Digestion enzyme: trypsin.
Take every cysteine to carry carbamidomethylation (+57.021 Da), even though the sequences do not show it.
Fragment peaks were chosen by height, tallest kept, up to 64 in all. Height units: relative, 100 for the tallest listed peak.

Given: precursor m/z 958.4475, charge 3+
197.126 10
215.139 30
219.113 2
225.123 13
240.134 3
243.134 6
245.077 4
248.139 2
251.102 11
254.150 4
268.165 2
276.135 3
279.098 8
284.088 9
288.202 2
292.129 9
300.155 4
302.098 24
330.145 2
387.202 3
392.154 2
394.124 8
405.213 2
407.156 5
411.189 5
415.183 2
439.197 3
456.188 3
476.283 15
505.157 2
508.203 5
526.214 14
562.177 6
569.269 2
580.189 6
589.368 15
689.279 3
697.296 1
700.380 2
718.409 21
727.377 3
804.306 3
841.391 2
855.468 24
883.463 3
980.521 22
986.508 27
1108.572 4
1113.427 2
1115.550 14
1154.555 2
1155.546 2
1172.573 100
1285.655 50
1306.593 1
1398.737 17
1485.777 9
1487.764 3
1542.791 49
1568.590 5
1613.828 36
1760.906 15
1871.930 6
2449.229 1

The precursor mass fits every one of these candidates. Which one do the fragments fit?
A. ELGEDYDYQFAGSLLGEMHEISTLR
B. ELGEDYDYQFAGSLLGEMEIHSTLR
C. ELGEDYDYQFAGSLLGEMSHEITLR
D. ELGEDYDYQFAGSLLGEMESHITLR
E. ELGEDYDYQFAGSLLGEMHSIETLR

A. Ion matches (b and y): 17 for A, 15 for B, 14 for C, 14 for D and 15 for E.

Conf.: almost certain
Assigned peaks:
| m/z | ion |
|---|---|
| 215.14 | a_2 |
| 219.11 | FA internal |
| 225.12 | b_2-18 |
| 243.13 | b_2 |
| 245.08 | ED internal |
| 248.14 | QF-28 internal |
| 251.10 | DY-28 internal |
| 276.14 | QF internal |
| 279.10 | DY internal |
| 284.09 | GED-18 internal |
| 288.20 | y_2 |
| 292.13 | YQ internal |
| 300.16 | b_3 |
| 302.10 | GED internal |
| 394.12 | DYD internal |
| 407.16 | DYQ internal |
| 411.19 | b_4-18 |
| 415.18 | LGED internal |
| 439.20 | YQF internal |
| 476.28 | y_4 |
| 526.21 | b_5-18 |
| 589.37 | y_5 |
| 689.28 | b_6-18 |
| 718.41 | y_6 |
| 804.31 | b_7-18 |
| 855.47 | y_7 |
| 986.51 | y_8 |
| 1113.43 | b_9 |
| 1115.55 | y_9 |
| 1154.56 | y_10-18 |
| 1155.55 | y_10-17 |
| 1172.57 | y_10 |
| 1285.66 | y_11 |
| 1398.74 | y_12 |
| 1485.78 | y_13 |
| 1542.79 | y_14 |
| 1613.83 | y_15 |
| 1760.91 | y_16 |
| 1871.93 | y_17-17 |